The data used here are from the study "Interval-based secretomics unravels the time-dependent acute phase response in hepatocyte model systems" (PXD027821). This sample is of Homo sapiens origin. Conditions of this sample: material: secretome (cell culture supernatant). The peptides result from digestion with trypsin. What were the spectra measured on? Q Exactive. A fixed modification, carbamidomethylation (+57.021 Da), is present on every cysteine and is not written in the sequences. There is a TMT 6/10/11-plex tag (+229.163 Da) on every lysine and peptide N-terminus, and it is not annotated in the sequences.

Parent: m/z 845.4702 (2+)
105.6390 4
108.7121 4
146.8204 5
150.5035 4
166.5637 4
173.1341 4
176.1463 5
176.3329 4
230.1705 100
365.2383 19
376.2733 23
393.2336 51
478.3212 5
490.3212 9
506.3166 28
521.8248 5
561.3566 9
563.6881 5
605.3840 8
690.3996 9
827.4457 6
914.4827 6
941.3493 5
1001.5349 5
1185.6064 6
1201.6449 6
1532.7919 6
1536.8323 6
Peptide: YIVNGSHEANK
Certainty: very high, 99%
Molecular formula: C69[13C]8H122N18[15N]2O22 | Monoisotopic mass: 1688.9252 Da | Error: +0.4 ppm | Bond coverage: 9 of 10 | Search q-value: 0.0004 | Protein: Eukaryotic translation initiation factor 5 (EIF5, P55010)
Peaks accounted for:
- whole tag, 230.1705
- b1, 393.2336
- b2, 506.3166
- y1, 376.2733
- a1, 365.2383
- y4, 690.3996
- y3, 561.3566
- y2, 490.3212
- b3, 605.3840
- y5, 827.4457
- y6, 914.4827
- a2, 478.3212